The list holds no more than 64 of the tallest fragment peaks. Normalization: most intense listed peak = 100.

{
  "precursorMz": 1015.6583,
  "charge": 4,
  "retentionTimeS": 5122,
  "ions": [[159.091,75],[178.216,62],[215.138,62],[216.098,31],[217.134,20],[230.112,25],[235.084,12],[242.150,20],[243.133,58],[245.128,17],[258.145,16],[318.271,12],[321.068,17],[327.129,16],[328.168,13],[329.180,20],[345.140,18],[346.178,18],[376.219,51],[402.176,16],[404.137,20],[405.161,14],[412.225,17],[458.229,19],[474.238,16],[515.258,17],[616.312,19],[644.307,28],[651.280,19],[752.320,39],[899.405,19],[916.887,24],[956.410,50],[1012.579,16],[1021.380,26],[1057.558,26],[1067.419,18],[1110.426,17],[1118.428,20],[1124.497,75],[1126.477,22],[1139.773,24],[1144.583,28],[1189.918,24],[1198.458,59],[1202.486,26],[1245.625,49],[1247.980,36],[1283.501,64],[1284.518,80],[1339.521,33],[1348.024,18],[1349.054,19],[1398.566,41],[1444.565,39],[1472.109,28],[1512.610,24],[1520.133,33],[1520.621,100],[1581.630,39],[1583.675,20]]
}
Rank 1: LQ[+0.9840]SGAWGC[+57.0215]C[+57.0215]PFTQAVC[+57.0215]C[+57.0215]EDHIHC[+57.0215]C[+57.0215]PAGFTC[+57.0215]DTQK
Confidence: 0.40
Lower-ranked matches: LQSGAWGC[+57.0215]C[+57.0215]PFTQ[+0.9840]AVC[+57.0215]C[+57.0215]EDHIHC[+57.0215]C[+57.0215]PAGFTC[+57.0215]DTQK [0.35]; LQSGAWGC[+57.0215]C[+57.0215]PFTQAVC[+57.0215]C[+57.0215]EDHIHC[+57.0215]C[+57.0215]PAGFTC[+57.0215]DTQK picked at isotope +1 [0.20]
Source protein: Progranulin (GRN, P28799)
Location: 299-332
Taxon: Homo sapiens
Marked peaks for the first candidate:
- y11+, 1284.518
- y10+, 1124.497
- immonium W, 159.091
- y21++, 1283.501
- a2+, 215.138
- y19++, 1198.458
- b2+, 243.133
- y3+, 376.219
- y8+, 956.410
- y6+, 752.320
- y13+, 1581.630
- y12+, 1444.565
- y20++, 1247.980
- y25++, 1520.133
- internal-SGA, 216.098
- b6+, 644.307
- b9+, 1021.380
- internal-TQ, 230.112
- y19-NH3++, 1189.918
- internal-PF-CO, 217.134
- b10+, 1118.428
- internal-WGC[+57.0215], 404.137
- b5+, 458.229
- y5+, 651.280
- y7+, 899.405
- a6+, 616.312
- internal-DTQ, 345.140
- internal-PFT, 346.178
- internal-C[+57.0215]C[+57.0215], 321.068
- internal-PF, 245.128
- internal-SGAW, 402.176
- internal-DTQ-H2O, 327.129
- y2-NH3+, 258.145
- internal-C[+57.0215]PF, 405.161
- internal-PFT-H2O, 328.168

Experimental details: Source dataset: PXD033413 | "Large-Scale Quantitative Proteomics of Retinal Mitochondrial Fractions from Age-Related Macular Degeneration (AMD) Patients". Sample from Homo sapiens. Conditions of this sample: material: retinal pigment epithelium, organelle-enriched fraction; clinical group: no AMD (Minnesota Grading System stage 1). The proteins had been digested by trypsin. The instrument was Orbitrap Fusion Lumos.